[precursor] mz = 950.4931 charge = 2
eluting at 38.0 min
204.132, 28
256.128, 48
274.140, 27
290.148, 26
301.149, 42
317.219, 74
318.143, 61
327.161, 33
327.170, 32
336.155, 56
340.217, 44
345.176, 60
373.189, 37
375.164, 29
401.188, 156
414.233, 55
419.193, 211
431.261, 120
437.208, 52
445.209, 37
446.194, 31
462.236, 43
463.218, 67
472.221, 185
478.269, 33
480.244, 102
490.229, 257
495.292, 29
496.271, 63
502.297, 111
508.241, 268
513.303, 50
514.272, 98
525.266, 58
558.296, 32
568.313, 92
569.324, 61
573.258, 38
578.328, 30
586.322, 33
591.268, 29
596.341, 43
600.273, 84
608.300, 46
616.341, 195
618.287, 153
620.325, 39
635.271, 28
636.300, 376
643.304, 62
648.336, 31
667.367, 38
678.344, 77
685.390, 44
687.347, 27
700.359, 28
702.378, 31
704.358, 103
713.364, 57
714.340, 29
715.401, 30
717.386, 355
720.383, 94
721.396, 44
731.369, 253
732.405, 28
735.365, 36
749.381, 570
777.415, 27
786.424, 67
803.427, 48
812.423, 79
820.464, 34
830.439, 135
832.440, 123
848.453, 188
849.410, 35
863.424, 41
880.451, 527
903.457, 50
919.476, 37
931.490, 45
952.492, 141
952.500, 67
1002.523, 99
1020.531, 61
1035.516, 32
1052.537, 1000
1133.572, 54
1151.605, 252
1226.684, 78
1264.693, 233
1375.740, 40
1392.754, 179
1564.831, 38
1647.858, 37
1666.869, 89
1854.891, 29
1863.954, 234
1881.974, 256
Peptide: AYTTAQLVTAYTNANLGK
Conf.: very strong
Modified residues: none
Formula: C84H134N22O28
Calculated monoisotopic mass: 1898.9738 Da
Precursor error: -1.1 ppm
Cleavages seen: 13 of 17
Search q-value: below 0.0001
Taxon: Caulobacter vibrioides
Residues whose order the peaks leave open: A1-T3, T9-A10, G17-K18
Peaks accounted for: 204.132 [y2]; 317.219 [y3]; 431.261 [y4]; 502.297 [y5]; 616.341 [y6]; 717.386 [y7]; 880.451 [y8]; 1052.537 [y10]; 1151.605 [y11]; 1264.693 [y12]; 1392.754 [y13]; 732.405 [y14^2+]; 1564.831 [y15]; 336.155 [b3]; 437.208 [b4]; 508.241 [b5]; 636.300 [b6]; 749.381 [b7]; 848.453 [b8]; 1020.531 [b10]; 414.233 [y4-17]; 700.359 [y7-17]; 863.424 [y8-17]; 1035.516 [y10-17]; 1647.858 [y16-18]; 318.143 [b3-18]; 419.193 [b4-18]; 490.229 [b5-18]; 618.287 [b6-18]; 731.369 [b7-18]; 830.439 [b8-18]; 931.490 [b9-18]; 1002.523 [b10-18]; 480.244 [a5]; 608.300 [a6]; 256.128 [internal TTA-18]; 274.140 [internal TTA]; 301.149 [internal TAQ]

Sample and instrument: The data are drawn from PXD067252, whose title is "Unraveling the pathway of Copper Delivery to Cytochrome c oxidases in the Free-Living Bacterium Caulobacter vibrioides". This one is from Caulobacter vibrioides NA1000. Sample conditions: strain: NA1000; material: whole cells. Cleaved with trypsin. Tandem mass spectra were obtained on timsTOF Pro.